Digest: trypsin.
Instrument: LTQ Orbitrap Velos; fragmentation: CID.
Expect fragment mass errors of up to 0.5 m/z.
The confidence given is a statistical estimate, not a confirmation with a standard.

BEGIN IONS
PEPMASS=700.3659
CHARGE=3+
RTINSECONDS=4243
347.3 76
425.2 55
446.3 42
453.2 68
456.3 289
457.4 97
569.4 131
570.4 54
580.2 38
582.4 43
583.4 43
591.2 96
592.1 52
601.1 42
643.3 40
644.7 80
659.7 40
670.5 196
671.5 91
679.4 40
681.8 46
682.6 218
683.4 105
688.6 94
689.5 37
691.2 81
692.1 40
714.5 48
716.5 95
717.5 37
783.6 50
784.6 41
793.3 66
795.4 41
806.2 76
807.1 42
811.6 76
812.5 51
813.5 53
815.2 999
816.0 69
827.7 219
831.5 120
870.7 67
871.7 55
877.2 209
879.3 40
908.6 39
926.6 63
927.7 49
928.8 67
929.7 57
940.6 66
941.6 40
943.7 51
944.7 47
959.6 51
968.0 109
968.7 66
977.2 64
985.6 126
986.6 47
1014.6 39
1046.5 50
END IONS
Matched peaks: 347.3 [y3 +TVK], 446.3 [y4 +V], 716.5 [y7 +GNV], 831.5 [y8 +D], 959.6 [y9 +Q], 1046.5 [y10 +S], 815.2 [y16^2+], 985.6 [y19^2+ +IDL], 811.6 [b8], 940.6 [b9 +E], 827.7 [b16^2+], 877.2 [b17^2+ +V], 813.5 [y8-H2O], 968.0 [b19-H2O^2+], 717.5 [y7 isotope], 812.5 [b8 isotope]
Call: EIDLPSGVEISQDGNVVTVK
Chance of being right: 99%
Runners-up: none in contention
Bond coverage: 10 of 19; Precursor neutral mass: 2098.076 Da; Order not fixed by the main ion series: I2-L4, P5-V8, G14-V16, T18-K20